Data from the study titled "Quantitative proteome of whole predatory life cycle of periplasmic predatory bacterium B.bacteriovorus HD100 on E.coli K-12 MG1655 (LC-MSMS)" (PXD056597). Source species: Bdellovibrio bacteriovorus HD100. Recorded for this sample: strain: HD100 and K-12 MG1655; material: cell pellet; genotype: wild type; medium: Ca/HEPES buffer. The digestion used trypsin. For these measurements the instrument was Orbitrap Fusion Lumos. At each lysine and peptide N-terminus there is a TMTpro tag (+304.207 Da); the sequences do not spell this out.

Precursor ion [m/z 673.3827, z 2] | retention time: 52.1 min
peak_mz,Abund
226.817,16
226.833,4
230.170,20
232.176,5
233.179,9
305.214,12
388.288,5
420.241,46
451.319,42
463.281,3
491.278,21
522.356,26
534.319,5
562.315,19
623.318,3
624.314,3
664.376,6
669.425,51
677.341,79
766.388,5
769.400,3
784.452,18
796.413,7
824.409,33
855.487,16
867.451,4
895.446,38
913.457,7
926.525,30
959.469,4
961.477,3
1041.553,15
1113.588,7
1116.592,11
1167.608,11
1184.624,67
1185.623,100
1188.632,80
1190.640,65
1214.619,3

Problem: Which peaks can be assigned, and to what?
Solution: {"b4": 677.341, "y3": 669.425, "b1": 420.241, "y1": 451.319, "b6": 895.446, "b5": 824.409, "y6": 926.525, "y2": 522.356, "b2": 491.278, "b3": 562.315, "y4": 784.452, "y5": 855.487, "intact tag": 305.214, "a5": 796.413, "precursor-H2O^2": 664.376, "a3": 534.319, "a6": 867.451, "a2": 463.281}

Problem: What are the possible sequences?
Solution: DAADFAK
Posterior probability: 0.99